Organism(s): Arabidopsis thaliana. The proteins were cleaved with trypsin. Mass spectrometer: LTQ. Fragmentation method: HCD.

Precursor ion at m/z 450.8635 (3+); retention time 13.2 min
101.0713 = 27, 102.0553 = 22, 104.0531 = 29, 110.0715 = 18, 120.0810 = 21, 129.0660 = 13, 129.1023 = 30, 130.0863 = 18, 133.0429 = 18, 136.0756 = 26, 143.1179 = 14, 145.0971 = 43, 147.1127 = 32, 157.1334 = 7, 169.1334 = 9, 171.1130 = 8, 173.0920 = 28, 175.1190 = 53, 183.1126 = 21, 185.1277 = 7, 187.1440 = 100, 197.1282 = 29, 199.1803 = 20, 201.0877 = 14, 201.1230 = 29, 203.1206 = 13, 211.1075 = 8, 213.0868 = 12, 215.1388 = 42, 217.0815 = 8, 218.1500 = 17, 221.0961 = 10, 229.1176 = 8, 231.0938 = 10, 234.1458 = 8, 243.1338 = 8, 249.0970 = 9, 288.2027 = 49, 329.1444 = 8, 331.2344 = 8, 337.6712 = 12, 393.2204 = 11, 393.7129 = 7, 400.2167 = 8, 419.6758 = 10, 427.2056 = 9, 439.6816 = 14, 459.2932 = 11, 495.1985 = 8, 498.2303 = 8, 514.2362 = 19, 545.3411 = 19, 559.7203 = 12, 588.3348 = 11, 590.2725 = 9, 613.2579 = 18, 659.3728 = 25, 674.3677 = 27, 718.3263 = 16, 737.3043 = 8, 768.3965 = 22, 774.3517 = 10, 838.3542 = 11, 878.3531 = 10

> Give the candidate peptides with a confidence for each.
TLEEC(cam)GFSHDR
Confidence: 0.99

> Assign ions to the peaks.
102.0553 is imm. E, 110.0715 is imm. H, 120.0810 is imm. F, 133.0429 is imm. C(cam), 175.1190 is y1, 187.1440 is a2, 197.1282 is b2-H2O, 215.1388 is b2, 427.2056 is y3, 439.6816 is y7++, 495.1985 is y8-H2O++, 514.2362 is y4, 559.7203 is y9-H2O++, 718.3263 is y6, 878.3531 is y7

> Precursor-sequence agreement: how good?
theoretical_mz=450.8629; error=+1.2 ppm.